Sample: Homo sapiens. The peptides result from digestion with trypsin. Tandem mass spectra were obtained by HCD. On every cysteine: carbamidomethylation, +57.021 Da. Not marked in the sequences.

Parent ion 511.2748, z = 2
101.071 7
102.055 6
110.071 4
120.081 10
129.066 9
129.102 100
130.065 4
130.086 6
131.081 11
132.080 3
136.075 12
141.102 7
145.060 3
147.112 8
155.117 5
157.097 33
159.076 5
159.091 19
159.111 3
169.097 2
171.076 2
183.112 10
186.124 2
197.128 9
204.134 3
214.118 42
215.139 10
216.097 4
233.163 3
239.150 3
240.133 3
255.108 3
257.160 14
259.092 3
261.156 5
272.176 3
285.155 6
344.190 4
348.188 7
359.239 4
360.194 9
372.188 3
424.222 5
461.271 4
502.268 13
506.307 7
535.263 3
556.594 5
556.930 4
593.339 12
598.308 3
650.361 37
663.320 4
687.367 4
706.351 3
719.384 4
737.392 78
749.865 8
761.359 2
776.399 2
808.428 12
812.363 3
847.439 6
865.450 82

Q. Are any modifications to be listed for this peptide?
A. No modifications to list.

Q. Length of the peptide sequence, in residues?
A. It has 11 residues.

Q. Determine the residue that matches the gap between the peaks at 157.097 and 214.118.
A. Gap of 57.021 observed, consistent with residue mass 57.021 for glycine (G).

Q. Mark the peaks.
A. [(359.239, "y3 +RLA"), (506.307, "y4 +F"), (593.339, "y5 +S"), (650.361, "y6 +G"), (737.392, "y7 +S"), (808.428, "y8 +A"), (865.450, "y9 +G"), (157.097, "b2 +GV"), (214.118, "b3 +G"), (285.155, "b4 +A"), (372.188, "b5 +S"), (719.384, "y7-H2O"), (360.194, "y7-H2O(2+)"), (847.439, "y9-H2O"), (424.222, "y9-H2O(2+)"), (129.102, "a2"), (186.124, "a3"), (257.160, "a4"), (344.190, "a5"), (502.268, "p-H2O(2+)"), (101.071, "internal GA-CO"), (129.066, "internal GA"), (131.081, "internal AS-CO"), (145.060, "internal SG"), (159.076, "internal AS"), (216.097, "internal GAS"), (120.081, "immonium F")]

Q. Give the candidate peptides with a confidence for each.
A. GVGASGSFRLA
Estimated probability: 99%

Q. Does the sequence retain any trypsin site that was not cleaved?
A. The peptide has 1, after R9.

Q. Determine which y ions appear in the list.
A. y3, y4, y5, y6, y7, y8 and y9.

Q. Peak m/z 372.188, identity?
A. m/z 372.188 is assigned as b5, that is, the first 5 residues (GVGAS), charge 1+.

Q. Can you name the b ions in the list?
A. b2, b3, b4 and b5.